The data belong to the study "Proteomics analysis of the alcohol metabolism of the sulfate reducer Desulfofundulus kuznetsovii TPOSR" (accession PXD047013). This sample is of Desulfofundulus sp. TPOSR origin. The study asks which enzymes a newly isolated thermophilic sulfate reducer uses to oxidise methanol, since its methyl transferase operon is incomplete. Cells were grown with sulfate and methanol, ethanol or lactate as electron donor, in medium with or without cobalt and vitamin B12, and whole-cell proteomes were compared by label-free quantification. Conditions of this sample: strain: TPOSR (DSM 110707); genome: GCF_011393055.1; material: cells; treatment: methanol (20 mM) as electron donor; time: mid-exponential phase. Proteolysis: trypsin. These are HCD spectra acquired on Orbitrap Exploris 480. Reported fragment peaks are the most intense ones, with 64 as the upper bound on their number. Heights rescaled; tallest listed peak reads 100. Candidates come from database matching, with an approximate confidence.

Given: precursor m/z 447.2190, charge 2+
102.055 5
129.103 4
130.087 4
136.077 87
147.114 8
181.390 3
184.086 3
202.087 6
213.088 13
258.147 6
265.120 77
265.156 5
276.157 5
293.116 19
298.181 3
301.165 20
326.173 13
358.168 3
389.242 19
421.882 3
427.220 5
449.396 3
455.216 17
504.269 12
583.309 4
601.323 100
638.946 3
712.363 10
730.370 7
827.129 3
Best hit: YEPDLEK - secure
Chemical formula: C40H60N8O15
Calculated mass: 892.4178 Da
Precursor mass error: +6.3 ppm
Intensity explained: 89%
Bond coverage: 6 of 6
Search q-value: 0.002
Order not fixed by the main ion series: none
Identified fragments: y1 (147.114); y2 (276.157); y3 (389.242); y4 (504.269); y5 (601.323); y5 2+ (301.165); y6 (730.370); b2 (293.116); y1-H2O (129.103); y1-NH3 (130.087); y2-H2O (258.147); y5-H2O (583.309); a2 (265.120); internal PD (213.088); internal PDL (326.173); internal EPDL (455.216); imm E (102.055); imm Y (136.077)